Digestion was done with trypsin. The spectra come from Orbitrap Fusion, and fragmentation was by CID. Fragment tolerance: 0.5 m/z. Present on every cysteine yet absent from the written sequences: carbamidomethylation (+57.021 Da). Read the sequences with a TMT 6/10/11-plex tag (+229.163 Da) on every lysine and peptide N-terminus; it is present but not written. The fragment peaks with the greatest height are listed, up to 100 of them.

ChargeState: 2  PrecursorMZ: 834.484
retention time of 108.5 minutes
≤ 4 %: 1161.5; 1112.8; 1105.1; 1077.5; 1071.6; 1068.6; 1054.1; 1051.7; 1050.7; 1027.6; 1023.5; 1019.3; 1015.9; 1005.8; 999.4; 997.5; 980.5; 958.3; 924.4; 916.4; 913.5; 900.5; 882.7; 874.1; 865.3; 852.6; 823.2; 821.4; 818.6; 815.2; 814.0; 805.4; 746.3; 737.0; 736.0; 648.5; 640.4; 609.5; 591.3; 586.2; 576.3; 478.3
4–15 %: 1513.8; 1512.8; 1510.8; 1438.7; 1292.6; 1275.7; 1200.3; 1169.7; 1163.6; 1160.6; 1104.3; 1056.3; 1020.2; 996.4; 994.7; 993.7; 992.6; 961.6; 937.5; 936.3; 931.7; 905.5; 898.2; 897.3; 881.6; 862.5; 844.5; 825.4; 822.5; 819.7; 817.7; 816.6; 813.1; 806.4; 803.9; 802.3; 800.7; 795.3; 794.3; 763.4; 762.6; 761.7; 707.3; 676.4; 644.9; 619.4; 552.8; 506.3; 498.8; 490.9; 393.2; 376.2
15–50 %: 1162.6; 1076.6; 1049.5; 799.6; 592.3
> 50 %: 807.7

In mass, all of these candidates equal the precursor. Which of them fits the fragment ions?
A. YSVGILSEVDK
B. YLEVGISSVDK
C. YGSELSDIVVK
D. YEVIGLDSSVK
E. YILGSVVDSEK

Candidate E: YILGSVVDSEK.

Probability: 99%
Identified fragments:
| m/z | ion |
|---|---|
| 592.3 | y3 |
| 1076.6 | b8 |
| 1162.6 | y9 |
| 1049.5 | y8 |
| 619.4 | b3 |
| 806.4 | y5 |
| 506.3 | b2 |
| 1275.7 | y10 |
| 393.2 | b1 |
| 376.2 | y1 |
| 707.3 | y4 |
| 961.6 | b7 |
| 862.5 | b6 |
| 1292.6 | b10 |
| 676.4 | b4 |
| 844.5 | b6-18 |
| 763.4 | b5 |
| 992.6 | y7 |
| 905.5 | y6 |
| 1077.5 | b8 isotope |
| 478.3 | a2 |
| 1050.7 | y8 isotope |
| 591.3 | a3 |
| 648.5 | a4 |